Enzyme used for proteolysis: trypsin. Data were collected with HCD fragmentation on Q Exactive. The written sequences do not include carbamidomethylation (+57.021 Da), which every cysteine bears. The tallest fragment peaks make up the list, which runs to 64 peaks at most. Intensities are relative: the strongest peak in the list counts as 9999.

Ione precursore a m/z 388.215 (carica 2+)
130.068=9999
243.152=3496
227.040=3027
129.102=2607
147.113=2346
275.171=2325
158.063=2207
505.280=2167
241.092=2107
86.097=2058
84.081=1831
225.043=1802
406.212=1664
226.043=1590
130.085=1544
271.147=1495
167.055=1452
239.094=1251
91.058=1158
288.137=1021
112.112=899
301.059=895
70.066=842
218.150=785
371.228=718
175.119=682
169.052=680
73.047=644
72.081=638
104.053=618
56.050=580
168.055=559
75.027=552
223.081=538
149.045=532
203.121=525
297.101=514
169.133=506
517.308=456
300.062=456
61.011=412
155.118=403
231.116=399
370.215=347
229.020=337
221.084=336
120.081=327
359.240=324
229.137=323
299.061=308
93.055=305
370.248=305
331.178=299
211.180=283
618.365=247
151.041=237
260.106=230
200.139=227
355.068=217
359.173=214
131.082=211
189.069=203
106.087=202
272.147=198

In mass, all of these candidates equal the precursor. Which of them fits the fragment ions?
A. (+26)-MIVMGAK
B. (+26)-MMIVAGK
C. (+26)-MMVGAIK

Pick A, (+26)-MIVMGAK. Matched b and y ions stand at 9 for A, 4 for B and 3 for C.

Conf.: 90%
Peak labels:
- a1+, 130.068
- a2+, 243.152
- y1-H2O+, 129.102
- y1+, 147.113
- y3+, 275.171
- b1+, 158.063
- y5+, 505.280
- imm. L/I, 86.097
- imm. K-NH3, 84.081
- y4+, 406.212
- y1-NH3+, 130.085
- b2+, 271.147
- int(VMG), 288.137
- y2+, 218.150
- imm. V, 72.081
- imm. M, 104.053
- int(VM-CO), 203.121
- int(VM), 231.116
- b3+, 370.215
- y6+, 618.365
- int(MGA), 260.106
- y2-H2O+, 200.139
- int(VMGA), 359.173
- int(MG), 189.069